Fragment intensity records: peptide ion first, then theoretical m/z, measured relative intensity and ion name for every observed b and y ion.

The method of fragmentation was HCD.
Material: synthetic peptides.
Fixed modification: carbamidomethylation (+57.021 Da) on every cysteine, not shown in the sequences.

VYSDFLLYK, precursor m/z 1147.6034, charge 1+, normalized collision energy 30
{"mz": 1001.4979, "int": 323} b8
{"mz": 838.4345, "int": 2581} b7
{"mz": 798.4396, "int": 1720} y6
{"mz": 725.3505, "int": 7417} b6
{"mz": 683.4127, "int": 5161} y5
{"mz": 612.2664, "int": 10000} b5
{"mz": 536.3442, "int": 5806} y4
{"mz": 465.1980, "int": 9678} b4
{"mz": 423.2602, "int": 9678} y3
{"mz": 350.1711, "int": 1398} b3
{"mz": 310.1761, "int": 7637} y2
{"mz": 263.1390, "int": 430} b2
{"mz": 147.1128, "int": 3225} y1

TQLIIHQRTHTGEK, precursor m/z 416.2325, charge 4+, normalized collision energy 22
{"mz": 660.3625, "int": 600} y11 2+
{"mz": 603.8206, "int": 2300} y10 2+
{"mz": 547.2785, "int": 1300} y9 2+
{"mz": 520.9584, "int": 800} y13 3+
{"mz": 505.9391, "int": 200} b13 3+
{"mz": 478.7491, "int": 700} y8 2+
{"mz": 478.2722, "int": 10000} y12 3+
{"mz": 440.5775, "int": 1300} y11 3+
{"mz": 434.2245, "int": 100} y4
{"mz": 402.8828, "int": 800} y10 3+
{"mz": 365.1881, "int": 300} y9 3+
{"mz": 343.1976, "int": 200} b3
{"mz": 230.1135, "int": 1801} b2
{"mz": 147.1128, "int": 200} y1

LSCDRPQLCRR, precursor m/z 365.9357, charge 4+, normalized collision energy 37
{"mz": 857.3934, "int": 200} b7
{"mz": 493.2773, "int": 300} y7 2+
{"mz": 449.8838, "int": 3799} y10 3+
{"mz": 429.2003, "int": 200} b7 2+
{"mz": 420.8731, "int": 1400} y9 3+
{"mz": 415.2267, "int": 10000} y6 2+
{"mz": 367.5296, "int": 700} y8 3+
{"mz": 366.7003, "int": 800} y5 2+
{"mz": 331.2201, "int": 300} y2
{"mz": 329.1873, "int": 3799} y7 3+
{"mz": 302.6710, "int": 500} y4 2+
{"mz": 277.1536, "int": 200} y6 3+
{"mz": 246.1290, "int": 400} y3 2+
{"mz": 201.1234, "int": 600} b2
{"mz": 175.1190, "int": 9702} y1
{"mz": 166.1137, "int": 300} y2 2+

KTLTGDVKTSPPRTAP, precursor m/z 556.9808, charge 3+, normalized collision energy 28
{"mz": 1031.5731, "int": 469} b10
{"mz": 954.5367, "int": 469} y9
{"mz": 843.4935, "int": 1718} b8
{"mz": 826.4418, "int": 8902} y8
{"mz": 777.4359, "int": 1250} b15 2+
{"mz": 770.9201, "int": 10000} y15 2+
{"mz": 725.3940, "int": 5934} y7
{"mz": 720.3963, "int": 5469} y14 2+
{"mz": 715.3985, "int": 3593} b7
{"mz": 663.8542, "int": 2967} y13 2+
{"mz": 638.3621, "int": 7963} y6
{"mz": 616.3301, "int": 6716} b6
{"mz": 613.3430, "int": 1250} b12 2+
{"mz": 541.3093, "int": 1718} y5
{"mz": 527.3062, "int": 6873} y10 2+
{"mz": 516.2902, "int": 2187} b10 2+
{"mz": 477.7720, "int": 2031} y9 2+
{"mz": 472.7742, "int": 1718} b9 2+
{"mz": 422.2504, "int": 312} b8 2+
{"mz": 413.7245, "int": 312} y8 2+
{"mz": 343.2340, "int": 312} b3
{"mz": 319.6847, "int": 3905} y6 2+
{"mz": 230.1499, "int": 781} b2
{"mz": 187.1077, "int": 312} y2
{"mz": 116.0706, "int": 2344} y1

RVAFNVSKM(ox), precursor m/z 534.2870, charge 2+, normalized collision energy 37
{"mz": 902.5207, "int": 3000} b8
{"mz": 774.4257, "int": 6602} b7
{"mz": 687.3937, "int": 4900} b6
{"mz": 594.2916, "int": 1000} y5
{"mz": 588.3253, "int": 10000} b5
{"mz": 480.2487, "int": 200} y4
{"mz": 474.2823, "int": 2400} b4
{"mz": 387.7165, "int": 300} b7 2+
{"mz": 381.1802, "int": 1400} y3
{"mz": 344.2005, "int": 200} b6 2+
{"mz": 327.2139, "int": 1300} b3
{"mz": 294.6663, "int": 300} b5 2+
{"mz": 294.1482, "int": 2500} y2
{"mz": 256.1768, "int": 300} b2
{"mz": 166.0532, "int": 6699} y1

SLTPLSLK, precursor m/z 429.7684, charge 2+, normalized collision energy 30
{"mz": 771.4974, "int": 200} y7
{"mz": 658.4134, "int": 9902} y6
{"mz": 557.3657, "int": 10000} y5
{"mz": 512.3079, "int": 500} b5
{"mz": 460.3130, "int": 1500} y4
{"mz": 399.2238, "int": 800} b4
{"mz": 347.2289, "int": 2800} y3
{"mz": 329.7103, "int": 1000} y6 2+
{"mz": 302.1711, "int": 1300} b3
{"mz": 279.1865, "int": 2700} y5 2+
{"mz": 260.1969, "int": 700} y2
{"mz": 201.1234, "int": 6899} b2
{"mz": 147.1128, "int": 1200} y1

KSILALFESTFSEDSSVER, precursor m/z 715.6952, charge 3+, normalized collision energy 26
{"mz": 1324.7147, "int": 300} b12
{"mz": 1243.5437, "int": 700} y11
{"mz": 1237.6827, "int": 900} b11
{"mz": 1156.5117, "int": 900} y10
{"mz": 1090.6143, "int": 3000} b10
{"mz": 1055.4640, "int": 3899} y9
{"mz": 989.5666, "int": 900} b9
{"mz": 908.3956, "int": 10000} y8
{"mz": 902.5346, "int": 2000} b8
{"mz": 821.3635, "int": 3701} y7
{"mz": 784.8958, "int": 300} b14 2+
{"mz": 773.4920, "int": 1300} b7
{"mz": 760.3310, "int": 400} y13 2+
{"mz": 692.3210, "int": 4800} y6
{"mz": 662.8610, "int": 400} b12 2+
{"mz": 626.4236, "int": 2600} b6
{"mz": 619.3450, "int": 200} b11 2+
{"mz": 577.2940, "int": 2100} y5
{"mz": 528.2357, "int": 1200} y9 2+
{"mz": 513.3395, "int": 1700} b5
{"mz": 495.2870, "int": 300} b9 2+
{"mz": 490.2620, "int": 1500} y4
{"mz": 454.7014, "int": 300} y8 2+
{"mz": 451.7709, "int": 500} b8 2+
{"mz": 442.3024, "int": 600} b4
{"mz": 403.2299, "int": 700} y3
{"mz": 387.2496, "int": 400} b7 2+
{"mz": 304.1616, "int": 600} y2
{"mz": 175.1190, "int": 500} y1

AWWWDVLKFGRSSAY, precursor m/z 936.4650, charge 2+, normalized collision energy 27
{"mz": 1428.7271, "int": 3333} y12
{"mz": 1242.6477, "int": 3333} y11
{"mz": 1127.6207, "int": 1666} y10
{"mz": 1028.5524, "int": 5000} y9
{"mz": 915.4683, "int": 5000} y8
{"mz": 845.9281, "int": 3333} b14 2+
{"mz": 807.9068, "int": 10000} y13 2+
{"mz": 787.3734, "int": 5000} y7
{"mz": 714.8671, "int": 3333} y12 2+
{"mz": 640.3049, "int": 3333} y6
{"mz": 444.2030, "int": 3333} b3
{"mz": 258.1237, "int": 3333} b2

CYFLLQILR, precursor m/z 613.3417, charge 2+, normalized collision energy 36
{"mz": 1065.6455, "int": 1000} y8
{"mz": 902.5822, "int": 10000} y7
{"mz": 755.5138, "int": 5601} y6
{"mz": 642.4297, "int": 5400} y5
{"mz": 584.2537, "int": 200} b4
{"mz": 529.3456, "int": 2500} y4
{"mz": 471.1697, "int": 2900} b3
{"mz": 401.2871, "int": 800} y3
{"mz": 324.1013, "int": 3301} b2
{"mz": 288.2030, "int": 800} y2
{"mz": 175.1190, "int": 1700} y1

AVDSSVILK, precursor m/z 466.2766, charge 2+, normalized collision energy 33
{"mz": 860.5088, "int": 400} y8
{"mz": 761.4404, "int": 10000} y7
{"mz": 646.4134, "int": 2300} y6
{"mz": 559.3813, "int": 700} y5
{"mz": 472.3493, "int": 400} y4
{"mz": 373.2809, "int": 2200} y3
{"mz": 286.1397, "int": 500} b3
{"mz": 260.1969, "int": 2700} y2
{"mz": 171.1128, "int": 3401} b2
{"mz": 147.1128, "int": 1899} y1

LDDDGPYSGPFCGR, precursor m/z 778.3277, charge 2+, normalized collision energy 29
{"mz": 1442.5641, "int": 900} y13
{"mz": 1327.5372, "int": 1200} y12
{"mz": 1212.5103, "int": 1400} y11
{"mz": 1097.4833, "int": 5000} y10
{"mz": 1040.4618, "int": 6099} y9
{"mz": 943.4091, "int": 2200} y8
{"mz": 863.3417, "int": 300} b8
{"mz": 780.3458, "int": 8901} y7
{"mz": 693.3137, "int": 10000} y6
{"mz": 636.2922, "int": 3601} y5
{"mz": 549.2453, "int": 500} y10 2+
{"mz": 539.2395, "int": 400} y4
{"mz": 520.7346, "int": 1700} y9 2+
{"mz": 516.1936, "int": 500} b5
{"mz": 459.1722, "int": 700} b4
{"mz": 392.1711, "int": 1600} y3
{"mz": 344.1452, "int": 900} b3
{"mz": 232.1404, "int": 1600} y2
{"mz": 229.1183, "int": 1500} b2
{"mz": 175.1190, "int": 500} y1

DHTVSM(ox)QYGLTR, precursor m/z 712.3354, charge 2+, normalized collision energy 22
{"mz": 1171.5776, "int": 4800} y10
{"mz": 1070.5299, "int": 3601} y9
{"mz": 978.3986, "int": 800} b8
{"mz": 971.4615, "int": 6401} y8
{"mz": 884.4294, "int": 1200} y7
{"mz": 815.3352, "int": 400} b7
{"mz": 737.3940, "int": 800} y6
{"mz": 654.8219, "int": 4399} y11 2+
{"mz": 609.3355, "int": 800} y5
{"mz": 540.2413, "int": 800} b5
{"mz": 453.2092, "int": 2400} b4
{"mz": 446.2722, "int": 1200} y4
{"mz": 354.1408, "int": 3999} b3
{"mz": 276.1666, "int": 800} y2
{"mz": 253.0931, "int": 10000} b2
{"mz": 175.1190, "int": 800} y1

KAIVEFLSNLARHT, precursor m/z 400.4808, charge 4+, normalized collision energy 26
{"mz": 911.5057, "int": 300} y8
{"mz": 798.4217, "int": 2700} y7
{"mz": 711.3896, "int": 1100} y6
{"mz": 688.4028, "int": 2000} b6
{"mz": 597.3467, "int": 1400} y5
{"mz": 594.3120, "int": 800} y10 2+
{"mz": 541.3344, "int": 4399} b5
{"mz": 529.7907, "int": 5298} y9 2+
{"mz": 484.2627, "int": 2400} y4
{"mz": 456.2565, "int": 7598} y8 2+
{"mz": 413.2256, "int": 800} y3
{"mz": 412.2918, "int": 6401} b4
{"mz": 401.2471, "int": 400} b7 2+
{"mz": 399.7145, "int": 10000} y7 2+
{"mz": 356.1985, "int": 1200} y6 2+
{"mz": 353.5296, "int": 600} y9 3+
{"mz": 313.2234, "int": 3799} b3
{"mz": 304.5068, "int": 500} y8 3+
{"mz": 299.1770, "int": 500} y5 2+
{"mz": 257.1244, "int": 500} y2
{"mz": 200.1394, "int": 500} b2
{"mz": 120.0655, "int": 400} y1